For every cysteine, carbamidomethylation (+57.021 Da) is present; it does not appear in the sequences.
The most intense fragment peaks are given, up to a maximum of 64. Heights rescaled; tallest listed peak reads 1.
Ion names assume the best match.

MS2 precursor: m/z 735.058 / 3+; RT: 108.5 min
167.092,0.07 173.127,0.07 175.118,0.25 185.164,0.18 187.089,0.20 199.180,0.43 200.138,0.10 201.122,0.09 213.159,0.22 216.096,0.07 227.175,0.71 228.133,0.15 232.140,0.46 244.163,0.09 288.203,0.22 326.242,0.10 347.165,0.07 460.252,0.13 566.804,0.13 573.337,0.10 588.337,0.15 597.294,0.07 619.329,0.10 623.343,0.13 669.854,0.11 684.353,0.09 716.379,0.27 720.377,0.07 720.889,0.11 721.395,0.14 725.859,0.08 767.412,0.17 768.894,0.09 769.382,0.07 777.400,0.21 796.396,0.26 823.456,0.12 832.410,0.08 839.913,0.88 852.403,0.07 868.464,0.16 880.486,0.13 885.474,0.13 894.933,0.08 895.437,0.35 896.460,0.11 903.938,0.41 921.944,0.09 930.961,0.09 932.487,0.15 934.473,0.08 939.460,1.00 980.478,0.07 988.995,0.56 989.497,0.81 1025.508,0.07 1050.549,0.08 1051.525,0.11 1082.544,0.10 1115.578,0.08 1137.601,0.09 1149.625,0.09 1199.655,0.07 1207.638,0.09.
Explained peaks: 175.118 (y(1)), 288.203 (y(2)), 566.804 (y(9)^2), 623.343 (y(10)^2), 716.379 (y(12)^2), 796.396 (y(13)^2), 839.913 (y(14)^2), 903.938 (y(15)^2), 939.460 (y(16)^2), 988.995 (y(17)^2), 227.175 (b(2)), 326.242 (b(3)), 1115.578 (y(9)-17), 894.933 (y(15)-18^2), 895.437 (y(15)-17^2), 980.478 (y(17)-17^2), 199.180 (a(2)), 185.164 (int. LV-28), 213.159 (int. LV), 216.096 (int. QS), 989.497 (y(17)^2 M+1)
Rank 1: LLVAQSCGELAEYVRPEIR (prob. 99%)
Residues the ladder does not order: G8-E9, A11-E17

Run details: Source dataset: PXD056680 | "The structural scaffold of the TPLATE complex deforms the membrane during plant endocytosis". Species: Arabidopsis thaliana. Protein cleavage by trypsin.